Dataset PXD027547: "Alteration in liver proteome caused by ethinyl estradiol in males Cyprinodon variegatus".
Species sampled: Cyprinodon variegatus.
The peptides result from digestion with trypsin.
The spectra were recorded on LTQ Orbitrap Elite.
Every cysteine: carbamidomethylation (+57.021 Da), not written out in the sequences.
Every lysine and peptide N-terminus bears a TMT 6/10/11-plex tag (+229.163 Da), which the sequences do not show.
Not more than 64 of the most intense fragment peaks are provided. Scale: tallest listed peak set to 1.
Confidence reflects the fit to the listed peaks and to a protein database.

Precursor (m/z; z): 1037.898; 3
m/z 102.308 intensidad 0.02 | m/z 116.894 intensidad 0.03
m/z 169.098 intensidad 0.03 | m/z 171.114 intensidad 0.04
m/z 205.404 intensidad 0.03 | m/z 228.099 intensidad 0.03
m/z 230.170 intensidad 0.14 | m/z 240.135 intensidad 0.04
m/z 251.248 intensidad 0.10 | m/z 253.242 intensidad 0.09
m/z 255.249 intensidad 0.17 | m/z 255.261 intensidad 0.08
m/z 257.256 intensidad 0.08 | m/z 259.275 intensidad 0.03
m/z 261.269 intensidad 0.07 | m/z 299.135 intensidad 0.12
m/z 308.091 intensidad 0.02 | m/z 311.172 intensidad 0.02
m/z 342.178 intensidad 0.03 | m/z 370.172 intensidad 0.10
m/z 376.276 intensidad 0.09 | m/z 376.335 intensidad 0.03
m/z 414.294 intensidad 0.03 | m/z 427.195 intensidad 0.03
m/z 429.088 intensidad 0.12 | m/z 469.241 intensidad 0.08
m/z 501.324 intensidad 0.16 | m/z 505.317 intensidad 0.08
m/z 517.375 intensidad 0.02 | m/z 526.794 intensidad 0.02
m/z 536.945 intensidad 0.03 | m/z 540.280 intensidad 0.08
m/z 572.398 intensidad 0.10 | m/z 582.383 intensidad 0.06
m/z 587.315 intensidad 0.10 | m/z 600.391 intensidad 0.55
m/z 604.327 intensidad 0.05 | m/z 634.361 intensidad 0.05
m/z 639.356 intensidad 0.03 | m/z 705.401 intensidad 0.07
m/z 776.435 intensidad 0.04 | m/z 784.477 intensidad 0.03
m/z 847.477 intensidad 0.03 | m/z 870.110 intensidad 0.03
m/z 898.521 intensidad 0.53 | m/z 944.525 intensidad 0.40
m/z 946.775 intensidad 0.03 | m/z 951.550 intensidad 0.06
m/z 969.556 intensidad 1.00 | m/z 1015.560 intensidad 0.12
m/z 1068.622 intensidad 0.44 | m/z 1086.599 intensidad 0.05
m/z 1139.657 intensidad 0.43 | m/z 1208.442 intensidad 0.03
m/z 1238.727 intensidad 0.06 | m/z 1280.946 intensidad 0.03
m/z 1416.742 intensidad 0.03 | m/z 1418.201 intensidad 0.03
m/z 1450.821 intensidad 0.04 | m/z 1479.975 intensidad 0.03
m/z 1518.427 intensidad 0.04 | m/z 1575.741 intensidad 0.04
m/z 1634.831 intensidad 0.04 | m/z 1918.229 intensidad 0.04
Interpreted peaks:
169.098	int(AP)
171.114	int(AV)
230.170	intact tag
240.135	int(AAP)
299.135	int(PSGG)
311.172	int(AAAP)
370.172	int(PSGGA)
376.276	y1
414.294	b2
469.241	int(PSGGAV)
501.324	b3
505.317	y2
572.398	a4
582.383	b4-H2O
600.391	b4
634.361	y3
705.401	y4
776.435	y5
784.477	b6
847.477	y6
898.521	b8
944.525	y7
951.550	b9-H2O
969.556	b9
1015.560	y8
1068.622	b10
1086.599	y9
1139.657	b11
1238.727	b12
Assignment: LASVPSGGAVAVASSAAAGSGGAAAPAAAEEK
Reliability: 99%
Mods: only the fixed ones
Formula: C127[13C]8H225N35[15N]2O46
Cleavages seen: 18 of 31
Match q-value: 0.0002
Taxon: Cyprinodon variegatus
Neutral mass: 3110.672 Da